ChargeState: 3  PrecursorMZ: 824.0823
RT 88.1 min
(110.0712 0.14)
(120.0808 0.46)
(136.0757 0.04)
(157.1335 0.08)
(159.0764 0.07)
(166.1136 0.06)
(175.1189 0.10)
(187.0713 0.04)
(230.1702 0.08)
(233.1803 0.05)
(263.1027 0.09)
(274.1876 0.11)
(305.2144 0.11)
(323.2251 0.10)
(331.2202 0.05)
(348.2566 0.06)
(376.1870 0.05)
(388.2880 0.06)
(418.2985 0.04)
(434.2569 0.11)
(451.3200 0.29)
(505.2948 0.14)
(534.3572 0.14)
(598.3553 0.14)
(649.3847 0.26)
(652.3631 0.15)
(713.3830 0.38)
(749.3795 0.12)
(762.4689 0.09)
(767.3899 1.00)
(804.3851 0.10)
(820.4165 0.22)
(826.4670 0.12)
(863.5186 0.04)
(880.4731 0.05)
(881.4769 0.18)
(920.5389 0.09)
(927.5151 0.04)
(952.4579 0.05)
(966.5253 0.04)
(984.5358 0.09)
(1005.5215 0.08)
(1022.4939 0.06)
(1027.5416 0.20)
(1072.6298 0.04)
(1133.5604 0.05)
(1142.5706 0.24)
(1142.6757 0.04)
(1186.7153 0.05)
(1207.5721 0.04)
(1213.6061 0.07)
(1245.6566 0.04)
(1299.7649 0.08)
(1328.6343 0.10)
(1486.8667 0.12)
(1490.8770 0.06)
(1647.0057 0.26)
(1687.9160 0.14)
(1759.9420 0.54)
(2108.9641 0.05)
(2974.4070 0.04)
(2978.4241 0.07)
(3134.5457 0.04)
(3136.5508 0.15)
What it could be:
#1 [+304.2071]-EAFDLFDADGTGTIDM[+15.9949]K[+304.2071] (confidence 99%)
Mods: a TMTpro tag on the N-terminus, oxidation on M16 and a TMTpro tag on K17
Elemental formula: C96[13C]14H170N20[15N]4O37S
Theoretical neutral mass: 2469.2231 Da
Intensity explained: 58%
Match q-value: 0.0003
Protein: Centrin 2 (Cetn2, G3V9W0)
Residues: 198-214
Protein's organism: Rattus norvegicus
Stretches of unproven order: G10-T11
Peak assignments: 451.3200 [y1] | 598.3553 [y2] | 713.3830 [y3] | 826.4670 [y4] | 927.5151 [y5] | 984.5358 [y6] | 434.2569 [b1] | 505.2948 [b2] | 652.3631 [b3] | 767.3899 [b4] | 880.4731 [b5] | 1027.5416 [b6] | 1142.5706 [b7] | 1213.6061 [b8] | 1328.6343 [b9] | 534.3572 [y2-CH4SO] | 649.3847 [y3-CH4SO] | 762.4689 [y4-CH4SO] | 863.5186 [y5-CH4SO] | 920.5389 [y6-CH4SO] | 966.5253 [y6-H2O] | 749.3795 [b4-H2O] | 159.0764 [internal GT] | 187.0713 [internal DA] | 263.1027 [internal FD] | 376.1870 [internal FDL] | 120.0808 [imm(F)] | 305.2144 [intact tag]

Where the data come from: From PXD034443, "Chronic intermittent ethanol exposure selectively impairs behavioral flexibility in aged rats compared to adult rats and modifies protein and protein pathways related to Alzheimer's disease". Organism(s): Rattus norvegicus. Recorded for this sample: material: hippocampus; time: aged (70 weeks old at start); tmt mix: ethanol gavage and water gavage rats; fraction: 20. Digestion: trypsin. The mass spectrometer was Q Exactive HF.